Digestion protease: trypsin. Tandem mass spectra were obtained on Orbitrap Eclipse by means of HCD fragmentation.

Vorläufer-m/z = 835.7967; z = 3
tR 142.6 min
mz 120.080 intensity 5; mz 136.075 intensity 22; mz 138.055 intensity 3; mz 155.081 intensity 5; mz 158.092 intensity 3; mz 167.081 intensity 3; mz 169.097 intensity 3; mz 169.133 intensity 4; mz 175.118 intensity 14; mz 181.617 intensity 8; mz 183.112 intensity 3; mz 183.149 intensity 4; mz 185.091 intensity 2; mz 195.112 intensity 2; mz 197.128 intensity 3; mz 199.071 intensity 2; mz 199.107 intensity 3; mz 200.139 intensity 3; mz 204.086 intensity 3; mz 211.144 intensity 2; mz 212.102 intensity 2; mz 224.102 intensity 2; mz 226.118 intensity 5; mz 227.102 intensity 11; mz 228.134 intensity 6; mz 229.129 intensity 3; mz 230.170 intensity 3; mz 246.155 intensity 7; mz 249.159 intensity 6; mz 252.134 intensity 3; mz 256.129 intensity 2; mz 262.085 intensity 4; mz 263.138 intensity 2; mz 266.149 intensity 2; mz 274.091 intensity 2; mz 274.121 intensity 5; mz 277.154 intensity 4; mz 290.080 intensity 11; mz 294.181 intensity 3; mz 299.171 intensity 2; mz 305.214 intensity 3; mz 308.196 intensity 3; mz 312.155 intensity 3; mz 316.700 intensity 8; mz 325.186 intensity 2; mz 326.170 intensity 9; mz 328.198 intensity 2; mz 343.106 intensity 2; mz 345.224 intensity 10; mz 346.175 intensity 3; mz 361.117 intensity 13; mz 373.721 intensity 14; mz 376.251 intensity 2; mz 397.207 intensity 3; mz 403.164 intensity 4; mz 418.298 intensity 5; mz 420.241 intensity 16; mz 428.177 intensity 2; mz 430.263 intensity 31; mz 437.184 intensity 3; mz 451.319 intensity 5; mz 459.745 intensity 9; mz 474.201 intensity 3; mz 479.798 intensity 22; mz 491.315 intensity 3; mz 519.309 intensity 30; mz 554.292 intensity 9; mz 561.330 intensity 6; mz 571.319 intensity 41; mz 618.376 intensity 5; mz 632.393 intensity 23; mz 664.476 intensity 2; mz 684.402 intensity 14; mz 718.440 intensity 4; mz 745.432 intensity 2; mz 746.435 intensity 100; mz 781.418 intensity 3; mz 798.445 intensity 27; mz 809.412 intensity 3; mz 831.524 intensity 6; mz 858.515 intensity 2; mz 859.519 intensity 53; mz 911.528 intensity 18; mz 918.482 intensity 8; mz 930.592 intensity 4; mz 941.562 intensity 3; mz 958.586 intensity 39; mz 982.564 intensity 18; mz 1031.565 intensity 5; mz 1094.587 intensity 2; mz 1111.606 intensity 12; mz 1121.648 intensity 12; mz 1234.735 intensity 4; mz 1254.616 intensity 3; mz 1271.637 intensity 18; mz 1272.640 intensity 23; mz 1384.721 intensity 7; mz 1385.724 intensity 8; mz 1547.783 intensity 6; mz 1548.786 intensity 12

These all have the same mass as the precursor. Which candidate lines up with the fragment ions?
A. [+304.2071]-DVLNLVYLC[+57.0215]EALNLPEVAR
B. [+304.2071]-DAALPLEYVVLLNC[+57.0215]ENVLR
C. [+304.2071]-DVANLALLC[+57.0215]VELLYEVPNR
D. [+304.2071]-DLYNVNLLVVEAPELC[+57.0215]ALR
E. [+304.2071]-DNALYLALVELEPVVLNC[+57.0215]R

Best fit: A
The counts of b and y ions that match are 20 for A, 2 for B, 3 for C, 2 for D and 2 for E.

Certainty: 0.99
Annotated peaks:
m/z 175.118: y1
m/z 246.155: y2
m/z 345.224: y3
m/z 571.319: y5
m/z 684.402: y6
m/z 798.445: y7
m/z 911.528: y8
m/z 982.564: y9
m/z 1111.606: y10
m/z 1271.637: y11
m/z 1384.721: y12
m/z 1547.783: y13
m/z 420.241: b1
m/z 519.309: b2
m/z 632.393: b3
m/z 746.435: b4
m/z 859.519: b5
m/z 958.586: b6
m/z 1121.648: b7
m/z 1234.735: b8
m/z 158.092: y1-NH3
m/z 229.129: y2-NH3
m/z 328.198: y3-NH3
m/z 554.292: y5-NH3
m/z 277.154: y5-H2O^2+
m/z 781.418: y7-NH3
m/z 1094.587: y10-NH3
m/z 1254.616: y11-NH3
m/z 941.562: b6-NH3
m/z 491.315: a2
m/z 718.440: a4
m/z 831.524: a5
m/z 930.592: a6
m/z 183.149: LP-CO internal
m/z 199.107: PE-CO internal
m/z 200.139: LN-CO internal
m/z 211.144: LP internal
m/z 227.102: PE internal
m/z 228.134: LN internal
m/z 262.085: C[+57.0215]E-CO internal
m/z 263.138: VY internal
m/z 274.121: LC[+57.0215] internal
m/z 290.080: C[+57.0215]E internal
m/z 299.171: ALN internal
m/z 325.186: NLP internal
m/z 326.170: PEV internal
m/z 343.106: C[+57.0215]EA-H2O internal
m/z 361.117: C[+57.0215]EA internal
m/z 397.207: PEVA internal
m/z 403.164: LC[+57.0215]E internal
m/z 437.184: YLC[+57.0215] internal
m/z 474.201: LC[+57.0215]EA internal
m/z 136.075: Imm-Y
m/z 305.214: whole tag
m/z 1272.640: y11 isotope
m/z 1385.724: y12 isotope